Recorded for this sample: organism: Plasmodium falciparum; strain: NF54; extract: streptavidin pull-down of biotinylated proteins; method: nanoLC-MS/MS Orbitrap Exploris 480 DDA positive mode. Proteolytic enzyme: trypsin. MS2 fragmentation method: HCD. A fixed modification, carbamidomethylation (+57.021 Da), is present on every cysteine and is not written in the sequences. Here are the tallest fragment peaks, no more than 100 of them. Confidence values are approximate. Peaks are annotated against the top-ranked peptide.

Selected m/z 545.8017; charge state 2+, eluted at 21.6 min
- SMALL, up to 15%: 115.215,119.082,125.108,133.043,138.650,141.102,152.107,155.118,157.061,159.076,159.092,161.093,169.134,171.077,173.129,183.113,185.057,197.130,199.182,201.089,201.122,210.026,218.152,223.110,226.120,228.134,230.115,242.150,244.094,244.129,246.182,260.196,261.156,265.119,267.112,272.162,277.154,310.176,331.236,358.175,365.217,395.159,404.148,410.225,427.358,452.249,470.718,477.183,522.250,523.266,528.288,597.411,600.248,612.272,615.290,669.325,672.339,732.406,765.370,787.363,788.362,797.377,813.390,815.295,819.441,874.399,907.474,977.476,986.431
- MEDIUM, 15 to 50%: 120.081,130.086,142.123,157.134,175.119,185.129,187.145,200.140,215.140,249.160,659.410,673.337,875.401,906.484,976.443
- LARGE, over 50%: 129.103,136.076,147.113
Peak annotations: 147.113: y(1), 260.196: y(2), 331.236: y(3), 659.410: y(7), 819.441: y(8), 410.225: y(8)++, 906.484: y(9), 185.129: b(2), 272.162: b(3), 129.103: y(1)-H2O, 130.086: y(1)-NH3, 813.390: b(9)-H2O, 157.134: a(2), 133.043: C(cam) immonium
Top hit: LASCSAAVALK
Match confidence: 99%
Mods: only the fixed ones
Formula: C46H83N13O15S
Monoisotopic mass: 1089.5852 Da
Bonds covered: 6 of 10
Neutral mass: 1089.589 Da
Probable second peptide in the scan: LTSDGYSFAK [z=2] - 215.140: b(2), 218.152: y(2), 365.217: y(3), 452.249: y(4), 672.339: y(6), 787.363: y(7), 874.399: y(8)